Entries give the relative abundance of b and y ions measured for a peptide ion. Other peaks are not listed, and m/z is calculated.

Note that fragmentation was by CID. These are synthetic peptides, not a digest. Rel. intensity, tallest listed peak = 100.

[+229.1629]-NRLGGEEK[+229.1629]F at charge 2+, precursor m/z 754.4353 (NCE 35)
ion 671.896: 100 <b8++>,
ion 523.344: 96 <y2>,
ion 985.526: 78 <b7>,
ion 856.484: 77 <b6>,
ion 652.387: 74 <y3>,
ion 1008.556: 70 <y7>,
ion 895.472: 41 <y6>,
ion 500.314: 35 <b2>,
ion 727.441: 18 <b5>,
ion 582.832: 16 <y8++>,
ion 838.451: 14 <y5>,
ion 670.420: 13 <b4>,
ion 344.213: 12 <b1>,
ion 613.398: 12 <b3>,
ion 493.267: 10 <b7++>,
ion 781.429: 6 <y4>,
ion 428.746: 4 <b6++>,
ion 1164.657: 4 <y8>,
ion 504.782: 3 <y7++>,
ion 335.714: 1 <b4++>,
ion 391.218: 1 <y4++>

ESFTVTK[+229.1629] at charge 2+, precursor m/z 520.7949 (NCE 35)
ion 477.323: 100 <y2>,
ion 677.440: 20 <y4>,
ion 376.276: 18 <y1>,
ion 576.392: 17 <y3>,
ion 564.266: 16 <b5>,
ion 456.274: 6 <y6++>,
ion 465.198: 5 <b4>,
ion 412.758: 4 <y5++>,
ion 665.314: 3 <b6>,
ion 364.150: 2 <b3>,
ion 824.508: 1 <y5>

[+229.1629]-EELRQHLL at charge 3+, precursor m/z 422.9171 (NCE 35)
ion 511.783: 100 <b6++>,
ion 379.224: 27 <b4++>,
ion 568.325: 25 <b7++>,
ion 390.248: 24 <y6++>,
ion 488.255: 18 <b2>,
ion 245.186: 5 <y2>,
ion 333.706: 2 <y5++>,
ion 443.253: 2 <b5++>,
ion 132.102: 1 <y1>,
ion 359.213: 1 <b1>,
ion 382.245: 1 <y3>

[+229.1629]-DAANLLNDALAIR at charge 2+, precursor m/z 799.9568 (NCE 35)
ion 543.361: 100 <y5>,
ion 1056.552: 78 <b8>,
ion 714.398: 37 <b5>,
ion 601.314: 33 <b4>,
ion 345.197: 24 <b1>,
ion 1254.716: 24 <y12>,
ion 827.482: 21 <b6>,
ion 885.515: 21 <y8>,
ion 1112.642: 17 <y10>,
ion 1183.679: 15 <y11>,
ion 416.234: 14 <b2>,
ion 487.271: 14 <b3>,
ion 998.599: 14 <y9>,
ion 772.431: 13 <y7>,
ion 1127.589: 12 <b9>,
ion 1311.711: 11 <b11>,
ion 1240.673: 10 <b10>,
ion 941.525: 9 <b7>,
ion 1424.795: 9 <b12>,
ion 658.388: 6 <y6>,
ion 359.240: 3 <y3>,
ion 472.324: 3 <y4>,
ion 556.825: 2 <y10++>

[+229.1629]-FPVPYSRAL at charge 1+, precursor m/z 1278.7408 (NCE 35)
ion 573.360: 100 <b3>,
ion 1076.609: 100 <b7>,
ion 902.509: 70 <y8>,
ion 1147.646: 48 <b8>,
ion 833.476: 36 <b5>,
ion 706.388: 33 <y6>,
ion 805.457: 23 <y7>,
ion 920.508: 20 <b6>,
ion 377.239: 18 <b1>,
ion 474.291: 15 <b2>,
ion 609.336: 2 <y5>,
ion 670.413: 2 <b4>,
ion 446.272: 1 <y4>

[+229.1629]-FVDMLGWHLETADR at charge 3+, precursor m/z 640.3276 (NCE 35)
ion 591.334: 100 <b3>,
ion 704.357: 80 <y6>,
ion 872.932: 57 <b13++>,
ion 892.480: 48 <b6>,
ion 841.416: 45 <y7>,
ion 421.212: 43 <y7++>,
ion 608.313: 37 <b8++>,
ion 1078.559: 37 <b7>,
ion 664.855: 33 <b9++>,
ion 462.231: 20 <y4>,
ion 722.374: 20 <b4>,
ion 835.459: 18 <b5>,
ion 542.762: 15 <y9++>,
ion 729.376: 11 <b10++>,
ion 514.251: 9 <y8++>,
ion 1084.517: 9 <y9>,
ion 599.304: 6 <y10++>,
ion 779.900: 6 <b11++>,
ion 771.872: 4 <y13++>,
ion 361.183: 3 <y3>,
ion 1027.496: 3 <y8>,
ion 377.239: 2 <b1>,
ion 476.307: 2 <b2>,
ion 815.418: 2 <b12++>,
ion 290.146: 1 <y2>

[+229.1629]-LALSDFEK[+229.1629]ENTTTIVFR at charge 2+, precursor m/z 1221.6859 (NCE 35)
ion 729.434: 100 <b5>,
ion 857.472: 87 <y12++>,
ion 951.526: 52 <y8>,
ion 1061.096: 43 <b15++>,
ion 1005.545: 39 <b7>,
ion 1050.562: 39 <y16++>,
ion 1134.630: 39 <b16++>,
ion 527.375: 26 <b3>,
ion 1011.562: 26 <b14++>,
ion 1080.568: 26 <y9>,
ion 414.291: 22 <b2>,
ion 719.417: 22 <y10++>,
ion 958.502: 17 <y14++>,
ion 837.483: 13 <y7>,
ion 876.503: 13 <b6>,
ion 955.020: 13 <b13++>,
ion 1015.044: 13 <y15++>,
ion 421.256: 9 <y3>,
ion 534.340: 9 <y4>,
ion 614.407: 9 <b4>,
ion 635.388: 9 <y5>,
ion 736.435: 9 <y6>,
ion 904.496: 9 <b12++>,
ion 343.254: 4 <b1>,
ion 746.427: 4 <b9++>,
ion 803.448: 4 <b10++>,
ion 853.972: 4 <b11++>,
ion 914.986: 4 <y13++>

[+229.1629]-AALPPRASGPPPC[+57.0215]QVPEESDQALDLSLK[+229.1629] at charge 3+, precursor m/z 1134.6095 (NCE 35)
ion 1459.250: 100 <y25++>,
ion 1357.176: 82 <b24++>,
ion 1673.880: 63 <y13>,
ion 815.440: 60 <b14++>,
ion 864.974: 47 <b15++>,
ion 689.476: 42 <y4>,
ion 485.328: 33 <b3>,
ion 1143.573: 32 <b20++>,
ion 1116.683: 30 <y8>,
ion 1728.942: 26 <b15>,
ion 1243.121: 23 <b22++>,
ion 804.503: 18 <y5>,
ion 1299.663: 17 <b23++>,
ion 1413.718: 16 <b25++>,
ion 1207.602: 15 <b21++>,
ion 1244.731: 15 <b11>,
ion 1318.742: 15 <y10>,
ion 576.392: 14 <y3>,
ion 837.443: 14 <y13++>,
ion 1515.792: 14 <y26++>,
ion 988.624: 13 <y7>,
ion 1042.543: 13 <b18++>,
ion 372.244: 12 <b2>,
ion 917.587: 12 <y6>,
ion 1050.626: 12 <b9>,
ion 1551.311: 12 <y27++>,
ion 1513.776: 11 <b27++>,
ion 1176.601: 10 <y19++>,
ion 376.276: 9 <y1>,
ion 978.022: 9 <b17++>,
ion 1447.784: 9 <y11>,
ion 1362.197: 7 <y23++>,
ion 489.360: 6 <y2>,
ion 751.411: 6 <b13++>,
ion 993.604: 6 <b8>,
ion 1231.710: 6 <y9>,
ion 1410.724: 6 <y24++>,
ion 1457.234: 6 <b26++>,
ion 1086.059: 5 <b19++>,
ion 1205.112: 5 <y20++>,
ion 1629.873: 5 <b14>,
ion 886.978: 4 <y14++>,
ion 1147.678: 4 <b10>,
ion 1576.827: 4 <y12>,
ion 574.343: 3 <b10++>,
ion 622.869: 3 <b11++>,
ion 671.396: 3 <b12++>,
ion 679.434: 3 <b5>,
ion 835.535: 3 <b6>,
ion 906.572: 3 <b7>,
ion 1772.948: 3 <y14>,
ion 1079.549: 2 <y17++>,
ion 1248.628: 2 <y21++>,
ion 1501.815: 2 <b13>,
ion 525.817: 1 <b9++>,
ion 582.381: 1 <b4>,
ion 913.501: 1 <b16++>,
ion 1955.037: 1 <b17>

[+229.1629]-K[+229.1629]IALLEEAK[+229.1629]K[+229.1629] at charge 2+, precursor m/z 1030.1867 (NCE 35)
ion 997.717: 100 <b5>,
ion 842.552: 26 <b9++>,
ion 733.534: 20 <y2>,
ion 933.613: 17 <y4>,
ion 1359.861: 15 <y8>,
ion 587.428: 13 <b1>,
ion 1255.803: 12 <b7>,
ion 804.571: 11 <y3>,
ion 1326.840: 11 <b8>,
ion 1062.656: 10 <y5>,
ion 1472.945: 10 <y9>,
ion 771.549: 9 <b3>,
ion 1126.760: 9 <b6>,
ion 1175.740: 9 <y6>,
ion 1684.098: 9 <b9>,
ion 376.276: 7 <y1>,
ion 628.405: 5 <b7++>,
ion 700.512: 5 <b2>,
ion 884.633: 5 <b4>,
ion 1288.824: 5 <y7>,
ion 588.374: 2 <y6++>,
ion 644.916: 2 <y7++>,
ion 736.976: 2 <y9++>,
ion 531.832: 1 <y5++>

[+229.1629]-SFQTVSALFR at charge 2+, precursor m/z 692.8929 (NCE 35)
ion 1063.599: 100 <b8>,
ion 950.514: 88 <b7>,
ion 592.329: 86 <b3>,
ion 1068.584: 76 <y9>,
ion 1210.667: 66 <b9>,
ion 593.341: 60 <y5>,
ion 793.457: 60 <y7>,
ion 921.515: 57 <y8>,
ion 792.445: 52 <b5>,
ion 879.477: 43 <b6>,
ion 317.202: 40 <b1>,
ion 464.271: 38 <b2>,
ion 534.795: 26 <y9++>,
ion 506.309: 21 <y4>,
ion 435.271: 17 <y3>,
ion 322.187: 12 <y2>,
ion 461.261: 9 <y8++>,
ion 346.708: 3 <y6++>

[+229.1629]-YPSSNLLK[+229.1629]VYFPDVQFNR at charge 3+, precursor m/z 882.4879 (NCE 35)
ion 1127.115: 100 <y17++>,
ion 663.357: 81 <y5>,
ion 992.053: 47 <b13++>,
ion 681.413: 37 <b8++>,
ion 730.948: 34 <b9++>,
ion 812.479: 33 <b10++>,
ion 664.350: 28 <b4>,
ion 1185.569: 25 <y9>,
ion 393.234: 23 <b1>,
ion 1022.505: 19 <y8>,
ion 1284.637: 16 <y10>,
ion 821.451: 13 <y11++>,
ion 875.437: 12 <y7>,
ion 778.393: 9 <b5>,
ion 886.013: 9 <b11++>,
ion 1041.587: 8 <b14++>,
ion 1105.617: 8 <b15++>,
ion 1004.561: 7 <b7>,
ion 1236.172: 7 <b17++>,
ion 891.477: 5 <b6>,
ion 564.289: 3 <y4>,
ion 934.540: 3 <b12++>,
ion 1179.151: 3 <b16++>,
ion 1641.895: 3 <y11>,
ion 577.318: 2 <b3>,
ion 1035.073: 2 <y15++>,
ion 1078.589: 2 <y16++>,
ion 1361.819: 2 <b8>,
ion 436.230: 1 <y3>,
ion 1460.888: 1 <b9>,
ion 1754.979: 1 <y12>

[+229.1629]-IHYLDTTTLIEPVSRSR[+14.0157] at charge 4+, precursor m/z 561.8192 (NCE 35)
ion 744.904: 100 <y13++>,
ion 480.313: 43 <b2>,
ion 687.391: 43 <y12++>,
ion 436.247: 40 <b5++>,
ion 479.277: 37 <y8++>,
ion 636.867: 35 <y11++>,
ion 535.819: 33 <y9++>,
ion 586.343: 33 <y10++>,
ion 801.446: 26 <y14++>,
ion 322.192: 21 <b3++>,
ion 519.300: 21 <y4>,
ion 358.214: 19 <y6++>,
ion 378.734: 15 <b4++>,
ion 643.377: 13 <b3>,
ion 486.771: 9 <b6++>,
ion 422.735: 6 <y7++>,
ion 537.295: 6 <b7++>,
ion 644.361: 5 <b9++>,
ion 756.461: 5 <b4>,
ion 587.819: 4 <b8++>,
ion 240.660: 3 <b2++>,
ion 343.254: 3 <b1>,
ion 588.988: 3 <y15+++>,
ion 765.424: 3 <b11++>,
ion 871.488: 3 <b5>,
ion 882.978: 3 <y15++>,
ion 496.939: 2 <y13+++>,
ion 534.633: 2 <y14+++>,
ion 700.903: 2 <b10++>,
ion 715.421: 2 <y6>,
ion 424.914: 1 <y11+++>,
ion 634.674: 1 <y16+++>

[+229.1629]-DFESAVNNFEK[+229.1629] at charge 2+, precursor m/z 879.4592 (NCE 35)
ion 779.377: 100 <b5>,
ion 621.308: 83 <b3>,
ion 1137.610: 72 <y8>,
ion 979.541: 60 <y6>,
ion 708.340: 57 <b4>,
ion 376.276: 55 <y1>,
ion 345.197: 52 <b1>,
ion 1382.643: 39 <b10>,
ion 1413.721: 38 <y10>,
ion 766.430: 35 <y4>,
ion 1050.578: 35 <y7>,
ion 652.387: 32 <y3>,
ion 992.489: 30 <b7>,
ion 492.266: 29 <b2>,
ion 505.318: 26 <y2>,
ion 1106.532: 24 <b8>,
ion 1266.653: 22 <y9>,
ion 1253.600: 17 <b9>,
ion 707.364: 5 <y10++>,
ion 880.473: 3 <y5>